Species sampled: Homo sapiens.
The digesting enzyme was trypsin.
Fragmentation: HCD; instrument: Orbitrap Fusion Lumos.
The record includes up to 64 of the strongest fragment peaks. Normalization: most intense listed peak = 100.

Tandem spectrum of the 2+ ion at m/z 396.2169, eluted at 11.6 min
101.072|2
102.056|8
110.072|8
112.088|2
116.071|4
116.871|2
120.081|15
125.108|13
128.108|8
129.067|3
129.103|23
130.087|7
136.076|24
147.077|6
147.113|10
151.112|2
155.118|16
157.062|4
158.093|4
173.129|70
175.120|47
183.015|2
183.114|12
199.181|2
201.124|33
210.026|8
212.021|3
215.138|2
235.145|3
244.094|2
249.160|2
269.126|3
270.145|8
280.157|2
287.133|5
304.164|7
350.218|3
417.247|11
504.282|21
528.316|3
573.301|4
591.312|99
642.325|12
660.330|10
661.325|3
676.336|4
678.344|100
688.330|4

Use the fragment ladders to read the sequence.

Precursor neutral mass is 790.419 Da (m/z 396.2169, charge state 2+).

Take water plus a proton (19.018) as the start and read the y series from the C-terminus:
y1 175.120: +156.102 = R
y2 304.164: +129.044 = E
y3 417.247: +113.083 = L/I
y4 504.282: +87.035 = S
y5 591.312: +87.030 = S
y6 678.344: +87.032 = S
Step from the last y ion to MH+: 113.08 = L/I

The matched peptide is LSSSLER, calculated mass 790.418 Da. The steps do not tell L from I, so the letters chosen there are not shown by the ladders.

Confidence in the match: confident
Annotated peaks: 102.056 is immonium E, 112.088 is immonium R-NH3, 158.093 is y1-NH3, 173.129 is a2, 175.120 is y1, 183.114 is b2-H2O, 201.124 is b2, 270.145 is b3-H2O, 287.133 is y2-NH3, 304.164 is y2, 417.247 is y3, 504.282 is y4, 573.301 is y5-H2O, 591.312 is y5, 660.330 is y6-H2O, 678.344 is y6